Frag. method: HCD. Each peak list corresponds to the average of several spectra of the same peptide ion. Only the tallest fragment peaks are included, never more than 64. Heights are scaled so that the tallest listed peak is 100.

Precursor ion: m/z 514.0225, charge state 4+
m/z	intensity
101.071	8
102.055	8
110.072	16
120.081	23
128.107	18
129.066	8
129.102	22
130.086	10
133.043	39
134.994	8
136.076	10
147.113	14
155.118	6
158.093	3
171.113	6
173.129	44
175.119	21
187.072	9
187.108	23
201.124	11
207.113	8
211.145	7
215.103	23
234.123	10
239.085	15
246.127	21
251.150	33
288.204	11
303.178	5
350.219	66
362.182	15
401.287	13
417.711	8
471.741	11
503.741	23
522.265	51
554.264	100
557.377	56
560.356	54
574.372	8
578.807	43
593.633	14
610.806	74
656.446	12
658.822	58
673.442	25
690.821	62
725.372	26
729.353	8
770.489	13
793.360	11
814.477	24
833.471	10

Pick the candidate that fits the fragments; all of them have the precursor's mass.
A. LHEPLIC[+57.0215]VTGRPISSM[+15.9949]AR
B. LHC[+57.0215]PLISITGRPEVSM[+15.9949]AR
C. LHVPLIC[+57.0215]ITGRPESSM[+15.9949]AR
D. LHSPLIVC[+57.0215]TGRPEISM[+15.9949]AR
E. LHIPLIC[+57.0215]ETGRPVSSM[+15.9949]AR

Option C. Matched b and y ions: 2 for A, 2 for B, 10 for C, 2 for D and 3 for E.

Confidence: 99%
Matched peaks:
- y1, 175.119
- y9++, 503.741
- y10++, 554.264
- y11++, 610.806
- y12++, 690.821
- b2, 251.150
- b3, 350.219
- b5, 560.356
- b6, 673.442
- b7, 833.471
- y1-NH3, 158.093
- y7-CH4SO, 729.353
- y9-CH4SO++, 471.741
- y10-CH4SO++, 522.265
- y11-CH4SO++, 578.807
- y12-CH4SO++, 658.822
- PL internal, 211.145
- immonium E, 102.055
- immonium H, 110.072
- immonium C(cam), 133.043